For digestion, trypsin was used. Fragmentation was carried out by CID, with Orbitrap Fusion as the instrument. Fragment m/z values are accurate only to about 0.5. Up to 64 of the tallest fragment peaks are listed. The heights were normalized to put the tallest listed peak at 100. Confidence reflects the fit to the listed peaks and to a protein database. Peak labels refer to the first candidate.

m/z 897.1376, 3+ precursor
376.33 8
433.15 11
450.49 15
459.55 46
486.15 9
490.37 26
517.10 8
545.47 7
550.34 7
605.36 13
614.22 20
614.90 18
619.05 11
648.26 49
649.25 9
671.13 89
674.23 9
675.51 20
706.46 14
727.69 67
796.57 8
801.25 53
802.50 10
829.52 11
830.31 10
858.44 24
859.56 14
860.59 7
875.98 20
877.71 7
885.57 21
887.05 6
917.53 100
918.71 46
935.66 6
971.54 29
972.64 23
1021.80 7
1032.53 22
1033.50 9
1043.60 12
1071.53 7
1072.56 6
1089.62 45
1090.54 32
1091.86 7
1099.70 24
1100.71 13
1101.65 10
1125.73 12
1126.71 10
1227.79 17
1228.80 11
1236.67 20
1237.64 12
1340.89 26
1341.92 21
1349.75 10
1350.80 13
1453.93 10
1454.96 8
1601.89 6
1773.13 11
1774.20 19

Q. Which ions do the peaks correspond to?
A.
| m/z | ion |
|---|---|
| 376.33 | y1 +K[TMT6plex] |
| 490.37 | y3 +GG |
| 605.36 | y4 +D |
| 706.46 | y5 +T |
| 917.53 | y7 +PN |
| 459.55 | y7++ |
| 1032.53 | y8 +D |
| 517.10 | y8++ |
| 1089.62 | y9 +G |
| 545.47 | y9++ |
| 1236.67 | y10 +M[Oxidation] |
| 619.05 | y10++ |
| 1349.75 | y11 +L |
| 675.51 | y11++ |
| 1021.80 | y17++ |
| 648.26 | b4 |
| 858.44 | b6 +PL |
| 971.54 | b7 +L |
| 1099.70 | b8 +Q |
| 550.34 | b8++ |
| 1227.79 | b9 +Q |
| 1340.89 | b10 +I |
| 671.13 | b10++ |
| 1453.93 | b11 +L |
| 727.69 | b11++ |
| 801.25 | b12++ +M[Oxidation] |
| 829.52 | b13++ +G |
| 887.05 | b14++ +D |
| 935.66 | b15++ +P |
| 802.50 | y6-H2O |
| 1071.53 | y9-H2O |
| 1091.86 | b18-H2O++ |
| 649.25 | b4 isotope |
| 859.56 | b6 isotope |
| 918.71 | y7 isotope |
| 972.64 | b7 isotope |
| 1033.50 | y8 isotope |
| 1090.54 | y9 isotope |
| 1228.80 | b9 isotope |
| 1237.64 | y10 isotope |
| 1341.92 | b10 isotope |
| 1454.96 | b11 isotope |

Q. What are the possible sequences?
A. [TMT6plex]-TEGMPLLQQILM[Oxidation]GDPNTDGGK[TMT6plex] (near certain, 99%)